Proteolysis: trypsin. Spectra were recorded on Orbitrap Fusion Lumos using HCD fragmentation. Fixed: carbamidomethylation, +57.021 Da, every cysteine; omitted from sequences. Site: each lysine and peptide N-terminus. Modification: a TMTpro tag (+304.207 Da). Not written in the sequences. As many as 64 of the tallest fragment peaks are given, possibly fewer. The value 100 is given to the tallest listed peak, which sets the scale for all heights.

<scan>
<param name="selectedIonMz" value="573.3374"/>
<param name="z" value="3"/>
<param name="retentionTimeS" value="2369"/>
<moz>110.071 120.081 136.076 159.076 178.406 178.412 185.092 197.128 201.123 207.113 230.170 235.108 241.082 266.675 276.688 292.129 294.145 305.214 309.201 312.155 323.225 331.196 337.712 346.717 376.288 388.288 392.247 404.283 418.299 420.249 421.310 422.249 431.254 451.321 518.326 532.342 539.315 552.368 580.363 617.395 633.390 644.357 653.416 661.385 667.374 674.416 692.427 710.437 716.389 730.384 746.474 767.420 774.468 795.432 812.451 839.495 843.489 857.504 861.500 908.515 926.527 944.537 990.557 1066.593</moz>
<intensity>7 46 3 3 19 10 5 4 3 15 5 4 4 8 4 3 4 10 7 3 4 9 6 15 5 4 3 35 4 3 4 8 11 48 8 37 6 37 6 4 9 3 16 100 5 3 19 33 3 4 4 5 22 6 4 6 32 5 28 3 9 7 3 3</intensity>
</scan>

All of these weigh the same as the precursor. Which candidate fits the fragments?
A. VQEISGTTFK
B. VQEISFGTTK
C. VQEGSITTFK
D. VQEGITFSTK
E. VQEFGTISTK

Pick B, VQEISFGTTK.

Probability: 99%
Annotated peaks: 661.385 [b3], 451.321 [y1], 120.081 [immonium F], 552.368 [y2], 532.342 [b2], 404.283 [b1], 710.437 [y4], 843.489 [b5-H2O], 861.500 [b5], 774.468 [b4], 692.427 [y4-H2O], 653.416 [y3], 207.113 [internal SF-CO], 346.717 [y4-H2O++], 305.214 [whole tag], 633.390 [a3], 926.527 [y6-H2O], 944.537 [y6], 839.495 [y5-H2O], 376.288 [a1], 857.504 [y5], 276.688 [y2++], 746.474 [a4], 235.108 [internal SF], 159.076 [internal GT], 644.357 [b3-NH3], 420.249 [y5-H2O++], 990.557 [b6-H2O], 292.129 [internal SFG], 201.123 [internal IS]